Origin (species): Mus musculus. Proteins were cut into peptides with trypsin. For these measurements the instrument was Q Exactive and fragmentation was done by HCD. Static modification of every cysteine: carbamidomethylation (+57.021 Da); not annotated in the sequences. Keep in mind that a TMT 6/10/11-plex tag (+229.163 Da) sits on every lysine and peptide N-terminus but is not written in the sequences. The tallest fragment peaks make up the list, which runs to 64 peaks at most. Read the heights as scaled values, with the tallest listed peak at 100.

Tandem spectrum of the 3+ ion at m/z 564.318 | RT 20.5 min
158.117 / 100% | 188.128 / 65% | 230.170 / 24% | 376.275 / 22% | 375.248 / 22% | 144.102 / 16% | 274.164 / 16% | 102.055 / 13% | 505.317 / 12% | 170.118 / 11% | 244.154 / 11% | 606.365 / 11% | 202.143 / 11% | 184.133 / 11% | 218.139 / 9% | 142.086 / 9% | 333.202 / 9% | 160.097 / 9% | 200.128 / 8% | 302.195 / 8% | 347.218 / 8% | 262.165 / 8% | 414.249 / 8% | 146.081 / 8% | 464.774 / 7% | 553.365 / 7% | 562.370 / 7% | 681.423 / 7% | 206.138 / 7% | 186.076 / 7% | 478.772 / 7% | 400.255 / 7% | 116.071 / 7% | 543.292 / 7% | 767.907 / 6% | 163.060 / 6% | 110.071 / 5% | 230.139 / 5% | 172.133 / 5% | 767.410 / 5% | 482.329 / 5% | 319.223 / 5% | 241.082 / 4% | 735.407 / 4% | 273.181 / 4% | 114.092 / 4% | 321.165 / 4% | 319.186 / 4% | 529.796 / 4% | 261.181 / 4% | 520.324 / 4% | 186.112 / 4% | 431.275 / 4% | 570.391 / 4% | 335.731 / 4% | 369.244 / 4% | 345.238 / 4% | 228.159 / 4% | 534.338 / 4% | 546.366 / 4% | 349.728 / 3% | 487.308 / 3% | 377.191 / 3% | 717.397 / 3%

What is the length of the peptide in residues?
Its length is 10 residues.

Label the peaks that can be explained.
376.275 [y1 +K], 505.317 [y2 +E], 606.365 [y3 +T], 735.407 [y4 +E], 570.391 [b3 +RLA], 349.728 [b4++ +Q], 414.249 [b5++ +E], 478.772 [b6++ +E], 543.292 [b7++ +E], 487.308 [y2-H2O], 244.154 [y2-H2O++], 717.397 [y4-H2O], 482.329 [b2-NH3], 553.365 [b3-NH3], 681.423 [b4-NH3], 102.055 [immonium E], 230.170 [tag ion]

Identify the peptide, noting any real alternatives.
RLAQEEETEK
Confidence: very high, 99%

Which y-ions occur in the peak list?
y1, y2, y3 and y4.